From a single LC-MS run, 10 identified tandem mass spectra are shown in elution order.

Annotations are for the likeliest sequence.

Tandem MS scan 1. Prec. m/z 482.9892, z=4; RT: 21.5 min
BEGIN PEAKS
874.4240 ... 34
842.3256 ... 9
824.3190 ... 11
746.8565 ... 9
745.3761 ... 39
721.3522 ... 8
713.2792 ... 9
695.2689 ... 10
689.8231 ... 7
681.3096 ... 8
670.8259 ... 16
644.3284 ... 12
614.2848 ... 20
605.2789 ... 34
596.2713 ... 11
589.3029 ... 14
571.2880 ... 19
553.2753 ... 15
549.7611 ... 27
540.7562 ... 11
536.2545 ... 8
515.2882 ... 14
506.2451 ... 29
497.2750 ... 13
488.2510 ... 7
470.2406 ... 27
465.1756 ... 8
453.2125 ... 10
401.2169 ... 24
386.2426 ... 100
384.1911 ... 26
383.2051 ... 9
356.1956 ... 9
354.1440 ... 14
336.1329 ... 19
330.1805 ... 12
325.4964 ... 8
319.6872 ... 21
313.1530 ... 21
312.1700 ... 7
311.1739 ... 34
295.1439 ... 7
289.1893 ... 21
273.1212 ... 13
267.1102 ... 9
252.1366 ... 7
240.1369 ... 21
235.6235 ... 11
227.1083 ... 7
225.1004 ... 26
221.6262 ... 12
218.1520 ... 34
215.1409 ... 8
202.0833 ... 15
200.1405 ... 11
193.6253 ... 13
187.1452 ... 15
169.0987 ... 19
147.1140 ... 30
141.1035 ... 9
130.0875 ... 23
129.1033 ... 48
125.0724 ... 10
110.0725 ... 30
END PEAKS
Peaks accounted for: y1 147.1140; y2 218.1520; y3 289.1893; y4 386.2426; y4^2 193.6253; y5 515.2882; y6 644.3284; y7 745.3761; y8 874.4240; y9^2 506.2451; y10^2 549.7611; y11^2 614.2848; y12^2 670.8259; y13^2 721.3522; b3 330.1805; b4 401.2169; b5 488.2510; b6 589.3029; y1-H2O 129.1033; y1-NH3 130.0875; y2-H2O 200.1405; y5-H2O 497.2750; y10-H2O^2 540.7562; y11-H2O^2 605.2789; b3-H2O 312.1700; b3-NH3 313.1530; b4-H2O 383.2051; b4-NH3 384.1911; b5-H2O 470.2406; b5-H2O^2 235.6235; b6-H2O 571.2880; PA-CO internal 141.1035; PA internal 169.0987; TL-CO internal 187.1452; SN internal 202.0833; TL internal 215.1409; SH internal 225.1004; PAA internal 240.1369; HE internal 267.1102; SNA internal 273.1212; ESH-H2O internal 336.1329; ESH internal 354.1440; H immonium 110.0725
Leading candidate: KSNASTLESHETEEPAAK
Probability: 0.99
Alternative assignments: -
Chemical formula: C79H129N23O33 | Calculated monoisotopic mass: 1927.9123 Da | Cleavages seen: 15 of 17 | Species: Homo sapiens | Order not fixed by the main ion series: K1-N3

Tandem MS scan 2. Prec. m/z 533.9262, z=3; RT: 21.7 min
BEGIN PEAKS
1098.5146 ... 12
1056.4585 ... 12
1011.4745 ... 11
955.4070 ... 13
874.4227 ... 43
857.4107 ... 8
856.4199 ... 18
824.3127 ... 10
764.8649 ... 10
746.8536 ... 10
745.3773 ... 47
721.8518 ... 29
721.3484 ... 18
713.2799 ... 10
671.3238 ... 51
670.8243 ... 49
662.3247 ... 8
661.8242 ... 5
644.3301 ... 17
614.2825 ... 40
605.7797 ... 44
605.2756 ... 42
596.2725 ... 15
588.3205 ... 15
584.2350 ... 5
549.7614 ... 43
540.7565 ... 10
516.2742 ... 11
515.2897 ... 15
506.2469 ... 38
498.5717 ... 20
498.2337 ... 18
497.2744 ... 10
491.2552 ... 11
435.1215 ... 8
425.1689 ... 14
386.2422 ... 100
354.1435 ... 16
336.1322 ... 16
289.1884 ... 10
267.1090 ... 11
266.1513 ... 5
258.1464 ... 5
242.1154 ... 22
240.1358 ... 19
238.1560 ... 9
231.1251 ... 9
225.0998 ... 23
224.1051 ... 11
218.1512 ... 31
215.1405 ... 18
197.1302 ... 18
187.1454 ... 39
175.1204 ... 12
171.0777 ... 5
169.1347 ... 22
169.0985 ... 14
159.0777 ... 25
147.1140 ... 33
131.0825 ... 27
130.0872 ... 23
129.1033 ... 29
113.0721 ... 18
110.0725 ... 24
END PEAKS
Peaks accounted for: y1 147.1140; y2 218.1512; y3 289.1884; y4 386.2422; y5 515.2897; y5^2 258.1464; y6 644.3301; y7 745.3773; y8 874.4227; y9 1011.4745; y9^2 506.2469; y10 1098.5146; y10^2 549.7614; y11^2 614.2825; y12^2 670.8243; y13^2 721.3484; y14^2 764.8649; b2 159.0777; y1-H2O 129.1033; y1-NH3 130.0872; y5-H2O 497.2744; y10-H2O^2 540.7565; y11-H2O^2 605.2756; y12-H2O^2 661.8242; b3-H2O 242.1154; a2 131.0825; PA internal 169.0985; TL-CO internal 187.1454; TL-H2O internal 197.1302; TL internal 215.1405; SH internal 225.0998; PAA internal 240.1358; HE internal 267.1090; ESH-H2O internal 336.1322; ESH internal 354.1435; H immonium 110.0725; y11-H2O^2 13C 605.7797; y12^2 13C 671.3238; y13^2 13C 721.8518
Leading candidate: ASTLESHETEEPAAK
Probability: 0.99
Alternative assignments: -
Chemical formula: C66H106N18O28 | Calculated monoisotopic mass: 1598.7424 Da | Cleavages seen: 14 of 14 | Species: Homo sapiens | Order not fixed by the main ion series: none

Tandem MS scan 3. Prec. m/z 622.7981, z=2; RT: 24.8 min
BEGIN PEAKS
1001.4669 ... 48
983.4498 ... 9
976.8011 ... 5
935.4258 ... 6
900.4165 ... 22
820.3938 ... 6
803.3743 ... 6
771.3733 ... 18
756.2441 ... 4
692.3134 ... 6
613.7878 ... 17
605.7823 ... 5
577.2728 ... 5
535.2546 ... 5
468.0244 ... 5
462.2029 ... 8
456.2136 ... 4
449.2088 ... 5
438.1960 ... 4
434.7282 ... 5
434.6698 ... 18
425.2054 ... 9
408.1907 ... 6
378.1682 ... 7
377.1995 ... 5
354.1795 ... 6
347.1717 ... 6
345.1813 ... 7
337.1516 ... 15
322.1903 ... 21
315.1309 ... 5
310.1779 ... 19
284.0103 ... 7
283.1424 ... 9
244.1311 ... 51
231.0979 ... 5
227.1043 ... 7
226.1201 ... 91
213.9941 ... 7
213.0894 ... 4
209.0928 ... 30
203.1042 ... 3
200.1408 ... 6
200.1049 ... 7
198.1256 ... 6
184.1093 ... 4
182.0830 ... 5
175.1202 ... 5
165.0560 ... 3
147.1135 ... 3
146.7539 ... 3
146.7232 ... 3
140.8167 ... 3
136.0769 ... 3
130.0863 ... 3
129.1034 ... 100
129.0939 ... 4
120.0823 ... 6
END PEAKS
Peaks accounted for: y1 182.0830; y2 310.1779; y3 425.2054; y6 771.3733; y7 900.4165; y8 1001.4669; b2 244.1311; b3 345.1813; b7 820.3938; b8 935.4258; y4-H2O 535.2546; y8-H2O 983.4498; b2-H2O 226.1201; b2-NH3 227.1043; b4-H2O 456.2136; b7-NH3 803.3743; precursor-H2O^2 613.7878; AQ internal 200.1049; TE-CO internal 203.1042; TE-H2O internal 213.0894; TE internal 231.0979; AQD internal 315.1309; FAQ internal 347.1717; TEF internal 378.1682; TEFA internal 449.2088; FAQD internal 462.2029; F immonium 120.0823; Y immonium 136.0769
Leading candidate: DKTEFAQDKY
Probability: 0.99
Alternative assignments: -
Chemical formula: C55H81N13O20 | Calculated monoisotopic mass: 1243.5721 Da | Cleavages seen: 6 of 9 | Species: Homo sapiens | Order not fixed by the main ion series: D1-K2, F5-Q7

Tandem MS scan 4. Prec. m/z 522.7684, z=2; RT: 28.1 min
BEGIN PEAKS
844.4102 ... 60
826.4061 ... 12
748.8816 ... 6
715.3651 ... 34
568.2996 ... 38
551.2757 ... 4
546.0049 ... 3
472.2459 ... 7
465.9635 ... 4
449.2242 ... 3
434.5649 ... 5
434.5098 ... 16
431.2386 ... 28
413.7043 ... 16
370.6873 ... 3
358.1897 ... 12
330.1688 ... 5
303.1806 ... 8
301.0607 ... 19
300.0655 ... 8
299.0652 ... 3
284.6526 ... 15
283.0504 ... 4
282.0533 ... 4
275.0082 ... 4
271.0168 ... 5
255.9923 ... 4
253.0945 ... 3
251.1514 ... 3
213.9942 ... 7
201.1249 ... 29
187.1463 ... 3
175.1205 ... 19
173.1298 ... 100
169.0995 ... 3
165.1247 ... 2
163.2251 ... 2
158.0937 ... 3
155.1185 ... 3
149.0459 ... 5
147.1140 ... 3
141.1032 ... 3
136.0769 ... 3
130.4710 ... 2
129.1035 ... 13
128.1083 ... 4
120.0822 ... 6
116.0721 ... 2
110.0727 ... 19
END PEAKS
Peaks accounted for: y1 175.1205; y2 303.1806; y3 431.2386; y4 568.2996; y4^2 284.6526; y5 715.3651; y5^2 358.1897; y6 844.4102; y7^2 472.2459; b2 201.1249; b3 330.1688; y1-NH3 158.0937; y4-NH3 551.2757; y6-H2O 826.4061; y6-H2O^2 413.7043; a2 173.1298; H immonium 110.0727; F immonium 120.0822
Leading candidate: TVEFHQQR
Probability: 0.99
Alternative assignments: -
Chemical formula: C45H69N15O14 | Calculated monoisotopic mass: 1043.5148 Da | Cleavages seen: 7 of 7 | Species: Homo sapiens | Order not fixed by the main ion series: none

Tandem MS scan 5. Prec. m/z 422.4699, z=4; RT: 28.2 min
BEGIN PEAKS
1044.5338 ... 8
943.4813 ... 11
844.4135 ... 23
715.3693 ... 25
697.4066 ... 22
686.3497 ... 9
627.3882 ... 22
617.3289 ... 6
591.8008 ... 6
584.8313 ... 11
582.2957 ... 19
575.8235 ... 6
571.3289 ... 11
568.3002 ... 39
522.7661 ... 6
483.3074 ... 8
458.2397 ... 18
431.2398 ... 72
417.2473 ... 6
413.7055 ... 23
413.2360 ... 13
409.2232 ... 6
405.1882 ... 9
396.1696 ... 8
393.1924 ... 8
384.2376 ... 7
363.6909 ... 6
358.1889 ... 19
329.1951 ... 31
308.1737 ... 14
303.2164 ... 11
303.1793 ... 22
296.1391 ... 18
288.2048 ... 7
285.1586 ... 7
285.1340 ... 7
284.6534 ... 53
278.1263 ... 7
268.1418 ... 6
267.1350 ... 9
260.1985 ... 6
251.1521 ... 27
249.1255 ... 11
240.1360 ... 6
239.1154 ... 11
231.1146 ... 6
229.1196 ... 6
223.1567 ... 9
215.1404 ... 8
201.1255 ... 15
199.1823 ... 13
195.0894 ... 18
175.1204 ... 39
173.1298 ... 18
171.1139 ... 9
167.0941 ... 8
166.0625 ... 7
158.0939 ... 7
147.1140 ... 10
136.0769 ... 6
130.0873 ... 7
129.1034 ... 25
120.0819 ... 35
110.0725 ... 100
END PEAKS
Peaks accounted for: y1 175.1204; y2 303.1793; y3 431.2398; y4 568.3002; y4^2 284.6534; y5 715.3693; y5^2 358.1889; y6 844.4135; y7 943.4813; y8 1044.5338; y8^2 522.7661; b4 393.1924; y1-NH3 158.0939; y6-H2O^2 413.7055; y9-H2O^2 582.2957; b7-H2O^2 363.6909; a2 171.1139; GH-CO internal 167.0941; TV-CO internal 173.1298; GH internal 195.0894; TV internal 201.1255; HL-CO internal 223.1567; VE internal 229.1196; HT internal 239.1154; HL internal 251.1521; TGH-H2O internal 278.1263; TGH internal 296.1391; GHL internal 308.1737; TGHL internal 409.2232; H immonium 110.0725; F immonium 120.0819
Leading candidate: PTGHLHTVEFHQQR
Probability: 0.99
Alternative assignments: -
Chemical formula: C74H111N25O21 | Calculated monoisotopic mass: 1685.8386 Da | Cleavages seen: 9 of 13 | Species: Homo sapiens | Order not fixed by the main ion series: P1-H4, L5-H6

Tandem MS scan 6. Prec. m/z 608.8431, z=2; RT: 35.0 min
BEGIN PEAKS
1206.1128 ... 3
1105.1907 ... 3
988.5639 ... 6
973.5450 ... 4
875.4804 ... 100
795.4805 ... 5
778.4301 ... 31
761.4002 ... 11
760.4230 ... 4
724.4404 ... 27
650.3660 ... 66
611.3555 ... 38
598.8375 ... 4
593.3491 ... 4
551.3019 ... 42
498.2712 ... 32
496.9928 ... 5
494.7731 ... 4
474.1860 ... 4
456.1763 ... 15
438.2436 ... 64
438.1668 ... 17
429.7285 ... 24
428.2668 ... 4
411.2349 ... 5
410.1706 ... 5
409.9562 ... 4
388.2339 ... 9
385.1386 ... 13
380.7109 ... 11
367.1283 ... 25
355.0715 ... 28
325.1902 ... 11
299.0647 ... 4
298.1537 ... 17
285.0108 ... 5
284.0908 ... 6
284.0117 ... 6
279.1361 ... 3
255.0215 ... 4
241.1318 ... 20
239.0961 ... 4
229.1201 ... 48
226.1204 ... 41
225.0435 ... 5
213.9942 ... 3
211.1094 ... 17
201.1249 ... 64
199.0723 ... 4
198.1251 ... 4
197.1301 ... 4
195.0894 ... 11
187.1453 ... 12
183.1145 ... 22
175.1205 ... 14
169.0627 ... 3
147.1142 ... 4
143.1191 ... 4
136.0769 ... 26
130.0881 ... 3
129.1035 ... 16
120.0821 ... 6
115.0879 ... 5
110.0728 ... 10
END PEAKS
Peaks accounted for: y1 175.1205; y3 388.2339; y4 551.3019; y5 650.3660; y6 778.4301; y7 875.4804; y7^2 438.2436; y8 988.5639; b2 229.1201; y6-NH3 761.4002; y7-NH3^2 429.7285; b2-H2O 211.1094; a2 201.1249; PQ-CO internal 198.1251; PQ internal 226.1204; PQV internal 325.1902; Y immonium 136.0769
Leading candidate: EVLPQVYNVR
Probability: 0.99
Alternative assignments: -
Chemical formula: C55H89N15O16 | Calculated monoisotopic mass: 1215.6612 Da | Cleavages seen: 7 of 9 | Species: Homo sapiens | Order not fixed by the main ion series: E1-V2, N8-V9

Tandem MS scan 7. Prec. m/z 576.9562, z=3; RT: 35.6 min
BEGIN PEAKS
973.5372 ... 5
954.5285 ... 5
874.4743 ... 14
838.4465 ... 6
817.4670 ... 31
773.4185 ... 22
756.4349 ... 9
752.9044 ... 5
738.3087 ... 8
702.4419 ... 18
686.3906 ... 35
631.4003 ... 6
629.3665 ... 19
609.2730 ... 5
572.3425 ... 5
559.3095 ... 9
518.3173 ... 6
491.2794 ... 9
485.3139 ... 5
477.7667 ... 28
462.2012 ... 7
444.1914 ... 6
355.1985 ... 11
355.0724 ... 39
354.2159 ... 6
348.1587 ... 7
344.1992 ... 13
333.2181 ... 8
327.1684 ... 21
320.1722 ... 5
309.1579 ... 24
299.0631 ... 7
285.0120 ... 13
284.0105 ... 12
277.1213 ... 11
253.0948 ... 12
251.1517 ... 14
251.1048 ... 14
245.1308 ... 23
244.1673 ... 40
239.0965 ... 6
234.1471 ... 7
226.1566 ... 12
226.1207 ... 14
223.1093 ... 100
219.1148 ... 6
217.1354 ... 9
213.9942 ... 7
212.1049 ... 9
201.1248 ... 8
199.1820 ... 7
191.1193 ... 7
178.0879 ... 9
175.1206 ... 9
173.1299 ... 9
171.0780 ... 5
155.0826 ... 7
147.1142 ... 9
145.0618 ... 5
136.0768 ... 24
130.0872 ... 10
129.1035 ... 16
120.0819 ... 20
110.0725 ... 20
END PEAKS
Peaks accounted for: y1 147.1142; y2 244.1673; y4 485.3139; y5 572.3425; y6 629.3665; y7 686.3906; y8 773.4185; y9 874.4743; y10 973.5372; b2 251.1048; y1-H2O 129.1035; y1-NH3 130.0872; y2-H2O 226.1566; y3-H2O 354.2159; y3-NH3 355.1985; b5-H2O 462.2012; b6-H2O 609.2730; b7-H2O 738.3087; a2 223.1093; SG internal 145.0618; VT-CO internal 173.1299; AF-CO internal 191.1193; VT internal 201.1248; AF internal 219.1148; QP internal 226.1207; FE internal 277.1213; AFE internal 348.1587; F immonium 120.0819; Y immonium 136.0768
Leading candidate: SYGTAFEVTSGGSLQPK
Probability: 0.99
Alternative assignments: -
Chemical formula: C76H117N19O27 | Calculated monoisotopic mass: 1727.8366 Da | Cleavages seen: 10 of 16 | Species: Homo sapiens | Order not fixed by the main ion series: S1-Y2, G3-E7, L14-Q15

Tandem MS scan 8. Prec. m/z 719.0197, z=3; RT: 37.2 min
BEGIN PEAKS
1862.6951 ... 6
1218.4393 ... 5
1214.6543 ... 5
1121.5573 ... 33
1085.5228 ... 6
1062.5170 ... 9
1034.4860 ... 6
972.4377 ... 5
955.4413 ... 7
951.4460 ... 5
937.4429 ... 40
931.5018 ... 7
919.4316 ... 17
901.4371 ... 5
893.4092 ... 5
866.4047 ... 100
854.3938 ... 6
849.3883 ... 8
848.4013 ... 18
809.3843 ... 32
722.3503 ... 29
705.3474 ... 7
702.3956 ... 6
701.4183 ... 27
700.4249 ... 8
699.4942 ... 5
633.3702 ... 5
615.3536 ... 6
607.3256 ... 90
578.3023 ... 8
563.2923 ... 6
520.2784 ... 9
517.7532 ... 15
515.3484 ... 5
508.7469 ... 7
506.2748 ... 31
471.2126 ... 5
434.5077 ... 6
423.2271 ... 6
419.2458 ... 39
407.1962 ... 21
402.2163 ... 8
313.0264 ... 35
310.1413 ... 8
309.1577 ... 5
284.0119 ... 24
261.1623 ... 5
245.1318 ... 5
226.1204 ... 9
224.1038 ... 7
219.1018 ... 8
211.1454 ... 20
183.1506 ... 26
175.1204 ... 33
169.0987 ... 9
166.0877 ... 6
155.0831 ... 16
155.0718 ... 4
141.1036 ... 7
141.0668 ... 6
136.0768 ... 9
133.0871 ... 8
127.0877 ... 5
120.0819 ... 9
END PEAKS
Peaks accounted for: y1 175.1204; y3 419.2458; y4 506.2748; y5 607.3256; y6 722.3503; y7 809.3843; y8 866.4047; y9 937.4429; y10 1034.4860; y10^2 517.7532; b2 211.1454; b5 520.2784; b6 633.3702; b12 1121.5573; y3-NH3 402.2163; y4-NH3^2 245.1318; y8-H2O 848.4013; y8-NH3 849.3883; y9-H2O 919.4316; y10-H2O^2 508.7469; b6-H2O 615.3536; b10-H2O 931.5018; a2 183.1506; GP-CO internal 127.0877; PA-CO internal 141.1036; GP internal 155.0831; PA internal 169.0987; GPA internal 226.1204; PPD internal 310.1413; PPPD internal 407.1962; PPDL internal 423.2271; F immonium 120.0819
Leading candidate: LPPPDLGTGTDGPAGSDTSPFR
Probability: 0.99
Alternative assignments: -
Chemical formula: C93H143N25O34 | Calculated monoisotopic mass: 2154.0229 Da | Cleavages seen: 12 of 21 | Species: Homo sapiens | Order not fixed by the main ion series: L1-P2, P3-D5, G7-G12, P20-F21

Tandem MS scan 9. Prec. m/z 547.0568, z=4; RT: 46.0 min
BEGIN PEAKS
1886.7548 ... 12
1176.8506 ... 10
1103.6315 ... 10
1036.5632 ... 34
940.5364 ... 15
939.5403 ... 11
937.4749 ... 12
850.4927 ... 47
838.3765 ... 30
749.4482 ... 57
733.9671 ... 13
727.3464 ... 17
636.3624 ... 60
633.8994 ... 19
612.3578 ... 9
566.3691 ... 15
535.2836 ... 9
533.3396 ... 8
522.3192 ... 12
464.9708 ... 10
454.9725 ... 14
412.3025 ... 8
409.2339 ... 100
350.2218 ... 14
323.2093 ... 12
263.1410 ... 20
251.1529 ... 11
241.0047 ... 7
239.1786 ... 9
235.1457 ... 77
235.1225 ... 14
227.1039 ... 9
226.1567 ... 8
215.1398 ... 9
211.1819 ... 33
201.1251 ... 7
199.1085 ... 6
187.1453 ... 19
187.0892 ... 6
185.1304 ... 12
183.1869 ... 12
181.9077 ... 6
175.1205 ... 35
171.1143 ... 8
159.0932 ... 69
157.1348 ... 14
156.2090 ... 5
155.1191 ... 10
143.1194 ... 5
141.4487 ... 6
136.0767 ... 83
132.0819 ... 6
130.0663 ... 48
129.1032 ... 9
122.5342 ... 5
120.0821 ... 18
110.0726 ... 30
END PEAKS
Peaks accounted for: y1 175.1205; y3 409.2339; y4 522.3192; y5 636.3624; y6 749.4482; y7 850.4927; b2 263.1410; b5 612.3578; b9 1036.5632; a2 235.1457; PT-CO internal 171.1143; TL-CO internal 187.1453; PT internal 199.1085; TL internal 215.1398; PE internal 227.1039; HP internal 235.1225; LH internal 251.1529; VLH internal 350.2218; H immonium 110.0726; Y immonium 136.0767; W immonium 159.0932
Leading candidate: VYVLHPTPELWTLNLPHR
Probability: 0.99
Alternative assignments: -
Chemical formula: C104H157N27O25 | Calculated monoisotopic mass: 2184.1844 Da | Cleavages seen: 9 of 17 | Species: Homo sapiens | Order not fixed by the main ion series: V1-Y2, V3-H5, P6-E9, L10-W11, P16-H17

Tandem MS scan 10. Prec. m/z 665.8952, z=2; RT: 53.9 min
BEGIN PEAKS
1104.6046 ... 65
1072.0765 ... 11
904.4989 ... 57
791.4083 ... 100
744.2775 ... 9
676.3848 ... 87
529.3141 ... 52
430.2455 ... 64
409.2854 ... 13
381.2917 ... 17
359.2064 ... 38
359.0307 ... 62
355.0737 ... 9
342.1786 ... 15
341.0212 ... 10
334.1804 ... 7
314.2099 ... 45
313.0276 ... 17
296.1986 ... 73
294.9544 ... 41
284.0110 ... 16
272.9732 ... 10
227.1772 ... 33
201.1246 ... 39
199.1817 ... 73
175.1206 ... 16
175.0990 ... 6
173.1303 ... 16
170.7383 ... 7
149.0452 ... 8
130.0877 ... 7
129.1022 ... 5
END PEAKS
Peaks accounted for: y1 175.1206; y3 359.2064; y4 430.2455; y5 529.3141; y6 676.3848; y7 791.4083; y8 904.4989; y10 1104.6046; b2 227.1772; b3 314.2099; y3-NH3 342.1786; b3-H2O 296.1986; b4-H2O 409.2854; a2 199.1817; LS-CO internal 173.1303; LS internal 201.1246
Leading candidate: LLSLLDFVAPSR
Probability: 0.99
Alternative assignments: -
Chemical formula: C62H103N15O17 | Calculated monoisotopic mass: 1329.7656 Da | Cleavages seen: 9 of 11 | Species: Homo sapiens | Order not fixed by the main ion series: P10-S11

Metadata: Organism: Homo sapiens. The spectra were recorded with HCD fragmentation.